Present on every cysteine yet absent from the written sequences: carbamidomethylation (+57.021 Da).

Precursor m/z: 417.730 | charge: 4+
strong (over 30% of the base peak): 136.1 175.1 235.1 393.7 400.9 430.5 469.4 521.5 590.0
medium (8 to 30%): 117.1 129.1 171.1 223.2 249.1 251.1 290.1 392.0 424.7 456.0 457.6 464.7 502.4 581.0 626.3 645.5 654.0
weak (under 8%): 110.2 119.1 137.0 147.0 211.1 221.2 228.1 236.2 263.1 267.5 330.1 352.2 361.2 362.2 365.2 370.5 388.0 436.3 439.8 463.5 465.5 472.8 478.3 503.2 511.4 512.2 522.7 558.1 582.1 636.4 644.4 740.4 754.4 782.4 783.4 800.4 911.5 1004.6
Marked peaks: 110.2 (Imm-H), 136.1 (Imm-Y), 175.1 (y1), 235.1 (a2), 263.1 (b2), 290.1 (y2), 352.2 (y6 2+), 392.0 (y7-H2O 2+), 393.7 (y10 3+), 400.9 (y7 2+), 456.0 (y8-H2O 2+), 464.7 (y8 2+), 469.4 (y12 3+), 502.4 (y13 3+), 521.5 (y9 2+), 581.0 (y10-H2O 2+), 590.0 (y10 2+), 654.0 (y11 2+), 740.4 (b6), 800.4 (y7)
Rank 1: YVVQHLKPAGREDR
How sure: near certain
Modified residues: none; Matched intensity: 62%; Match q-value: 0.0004; Source protein: GntR family transcriptional regulator (N4G62_01430, A0ABU5LLR1); Protein positions: 160-173; Precursor neutral mass: 1666.891 Da; Order taken from the database: A9-E12

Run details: The study covers Rhizobium sp. Leaf68 and Sphingomonas sp. Leaf257. Proteins were digested with trypsin. For these measurements the instrument was Orbitrap Fusion and fragmentation was done by HCD. MS2 resolution: low (0.5 m/z tolerance).